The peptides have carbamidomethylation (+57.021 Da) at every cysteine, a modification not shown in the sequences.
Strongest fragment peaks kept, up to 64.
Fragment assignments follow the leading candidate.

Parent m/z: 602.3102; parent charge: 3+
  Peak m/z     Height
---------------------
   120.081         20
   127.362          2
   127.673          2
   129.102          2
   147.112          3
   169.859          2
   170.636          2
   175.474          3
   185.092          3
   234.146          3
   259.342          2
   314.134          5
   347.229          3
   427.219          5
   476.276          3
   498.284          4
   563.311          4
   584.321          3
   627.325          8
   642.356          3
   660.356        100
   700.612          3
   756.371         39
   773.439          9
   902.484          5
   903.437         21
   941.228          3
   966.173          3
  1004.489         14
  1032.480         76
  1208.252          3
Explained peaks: 147.112 y1 +K, 234.146 y2 +S, 347.229 y3 +L, 476.276 y4 +E, 563.311 y5 +S, 660.356 y6 +P, 773.439 y7 +I, 902.484 y8 +E, 498.284 b4, 627.325 b5 +E, 756.371 b6 +E, 903.437 b7 +F, 1032.480 b8 +E, 129.102 y1-18, 642.356 y6-18, 1004.489 a8, 185.092 internal-PS, 314.134 internal-PSE, 427.219 internal-EIPS, 120.081 imm. F
Peptide: RPLMEEFEIPSELSK
Confidence in the match: confident, 99%
Other contenders: none in contention
Intensity explained: 92%; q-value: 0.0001; Order taken from the database: R1-M4

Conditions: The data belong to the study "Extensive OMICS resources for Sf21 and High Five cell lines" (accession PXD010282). The study covers Spodoptera frugiperda and Trichoplusia ni. Recorded for this sample: strain: High Five; material: cells; extract: tryptic peptides, high pH reversed-phase prefractionated; method: MaxQuant Andromeda peak list, HCD FTMS. The protease used was trypsin. Peaks come from MaxQuant's processed lists, in which most multiply charged fragments are given as 1+.